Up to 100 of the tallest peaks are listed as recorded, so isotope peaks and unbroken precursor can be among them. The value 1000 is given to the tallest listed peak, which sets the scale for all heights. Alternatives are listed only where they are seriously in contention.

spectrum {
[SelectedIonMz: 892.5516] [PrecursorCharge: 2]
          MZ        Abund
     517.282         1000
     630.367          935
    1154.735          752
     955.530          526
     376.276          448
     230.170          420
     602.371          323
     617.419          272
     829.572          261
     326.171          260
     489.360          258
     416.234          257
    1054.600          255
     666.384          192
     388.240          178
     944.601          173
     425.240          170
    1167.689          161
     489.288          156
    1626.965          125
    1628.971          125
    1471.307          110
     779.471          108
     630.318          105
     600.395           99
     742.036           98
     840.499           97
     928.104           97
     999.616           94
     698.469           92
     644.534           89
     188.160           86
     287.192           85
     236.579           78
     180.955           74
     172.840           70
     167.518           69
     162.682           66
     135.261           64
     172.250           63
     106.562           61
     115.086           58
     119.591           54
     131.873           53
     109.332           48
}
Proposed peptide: [TMT6plex]-GETIPLDVLQIK[TMT6plex] - 99%
Theoretical neutral mass: 1783.0861 Da | Precursor mass error: +1.4 ppm | Matched intensity: 79% | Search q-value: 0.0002 | From protein: Acylglycerol kinase, mitochondrial (AGK, A0A8C0MKV6) | Taxon: Canis lupus
Assigned peaks:
230.170	intact tag
287.192	b1
326.171	internal PLD
376.276	y1
388.240	a2
416.234	b2
425.240	internal PLDV
489.288	a3
489.360	y2
517.282	b3
600.395	y3-NH3
602.371	a4
617.419	y3
630.367	b4
666.384	internal PLDVLQ
829.572	y5
840.499	b6
944.601	y6
955.530	b7
1054.600	b8
1154.735	y8
1167.689	b9

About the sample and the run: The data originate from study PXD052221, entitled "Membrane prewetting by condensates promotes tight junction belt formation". Source species: Canis lupus familiaris. The sample: strain: MDCK-II. Digestion protease: trypsin. The instrument was Orbitrap Fusion Lumos.